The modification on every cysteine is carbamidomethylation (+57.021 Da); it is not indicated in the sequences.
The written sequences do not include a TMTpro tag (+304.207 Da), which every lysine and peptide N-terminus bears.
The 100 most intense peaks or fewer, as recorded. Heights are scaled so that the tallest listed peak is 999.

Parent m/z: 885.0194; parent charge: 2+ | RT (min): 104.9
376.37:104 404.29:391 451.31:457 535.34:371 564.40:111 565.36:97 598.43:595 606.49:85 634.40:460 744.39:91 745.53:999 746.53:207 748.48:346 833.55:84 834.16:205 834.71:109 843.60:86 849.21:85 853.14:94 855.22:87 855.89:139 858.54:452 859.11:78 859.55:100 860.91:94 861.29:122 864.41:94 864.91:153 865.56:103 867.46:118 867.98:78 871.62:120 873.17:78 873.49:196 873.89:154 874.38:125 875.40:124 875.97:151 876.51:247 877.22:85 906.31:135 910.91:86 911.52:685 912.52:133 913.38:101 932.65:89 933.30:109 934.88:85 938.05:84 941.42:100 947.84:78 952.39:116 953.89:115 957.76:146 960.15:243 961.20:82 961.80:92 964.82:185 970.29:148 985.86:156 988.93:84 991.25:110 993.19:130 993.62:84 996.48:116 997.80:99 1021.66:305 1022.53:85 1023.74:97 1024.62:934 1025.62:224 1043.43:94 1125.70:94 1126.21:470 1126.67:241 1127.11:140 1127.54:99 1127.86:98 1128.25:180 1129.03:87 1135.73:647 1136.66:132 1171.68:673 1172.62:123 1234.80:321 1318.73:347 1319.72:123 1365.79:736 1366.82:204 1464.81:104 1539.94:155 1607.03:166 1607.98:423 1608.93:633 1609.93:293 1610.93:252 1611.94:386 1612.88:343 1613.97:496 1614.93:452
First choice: VMVNYIFFK
Assignment confidence: firm, 99%
Elemental formula: C74[13C]14H135N13[15N]4O18S
Error: -0.0 ppm
Intensity explained: 48%
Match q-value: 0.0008
Observed mass: 1768.024 Da
Order not shown by the fragments: none
Annotation: 745.53 y3, 1024.62 b6, 1365.79 y8, 911.52 b5, 1171.68 b7, 1135.73 y6, 598.43 y2, 634.40 b3, 451.31 y1, 858.54 y4, 404.29 b1, 535.34 b2, 1318.73 b8, 748.48 b4, 1234.80 y7, 1021.66 y5, 1025.62 b6 isotope, 746.53 y3 isotope, 1366.82 y8 isotope, 875.97 parent-H2O++, 912.52 b5 isotope, 1136.66 y6 isotope, 1172.62 b7 isotope, 1319.72 b8 isotope, 376.37 a1, 1022.53 y5 isotope, 606.49 a3

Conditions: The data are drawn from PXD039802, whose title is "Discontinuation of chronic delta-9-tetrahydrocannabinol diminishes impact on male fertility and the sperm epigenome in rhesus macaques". Material from Macaca mulatta was analysed. The sample: run type: fraction series; material: seminal fluid; mixed conditions: pre-THC, moderate THC, heavy THC and post-discontinuation samples plus pooled reference. The protease here was trypsin. What were the spectra measured on? Orbitrap Fusion. MS2 resolution: low (0.5 m/z tolerance).